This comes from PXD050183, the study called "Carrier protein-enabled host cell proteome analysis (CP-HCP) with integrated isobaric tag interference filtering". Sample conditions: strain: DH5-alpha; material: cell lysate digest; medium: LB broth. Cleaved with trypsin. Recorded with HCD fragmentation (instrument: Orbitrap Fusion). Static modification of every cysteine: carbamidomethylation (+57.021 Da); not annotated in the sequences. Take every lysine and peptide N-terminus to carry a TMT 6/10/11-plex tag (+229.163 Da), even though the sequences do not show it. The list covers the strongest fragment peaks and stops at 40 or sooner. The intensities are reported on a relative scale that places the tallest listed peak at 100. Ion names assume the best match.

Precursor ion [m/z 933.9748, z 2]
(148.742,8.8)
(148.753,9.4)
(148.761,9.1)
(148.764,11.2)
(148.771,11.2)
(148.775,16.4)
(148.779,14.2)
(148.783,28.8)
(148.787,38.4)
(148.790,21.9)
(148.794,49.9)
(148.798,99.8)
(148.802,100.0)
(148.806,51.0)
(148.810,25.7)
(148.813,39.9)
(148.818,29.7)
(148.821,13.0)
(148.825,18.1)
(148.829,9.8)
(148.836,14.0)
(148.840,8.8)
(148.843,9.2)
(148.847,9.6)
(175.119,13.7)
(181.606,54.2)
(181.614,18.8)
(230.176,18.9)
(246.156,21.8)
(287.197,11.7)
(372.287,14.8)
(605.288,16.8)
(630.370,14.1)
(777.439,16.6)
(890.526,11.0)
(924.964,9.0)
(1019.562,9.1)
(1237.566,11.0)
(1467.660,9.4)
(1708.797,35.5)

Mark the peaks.
y1 +R: 175.119
y2 +A: 246.156
y5 +TEE: 605.288
y10: 1237.566
y12 +TE: 1467.660
b1 +G: 287.197
b4 +ITE: 630.370
b5 +F: 777.439
b6 +I: 890.526
b7 +E: 1019.562
a2: 372.287
precursor-H2O²⁺: 924.964

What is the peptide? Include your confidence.
GITEFIEQDTEEAR [near certain]

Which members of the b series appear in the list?
b1, b4, b5, b6 and b7.

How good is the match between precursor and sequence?
Against the calculated m/z of 933.9678, the error is +7.5 ppm.

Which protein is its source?
Methionine synthase (metH, P13009), residues 670 to 683.

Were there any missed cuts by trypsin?
There are none.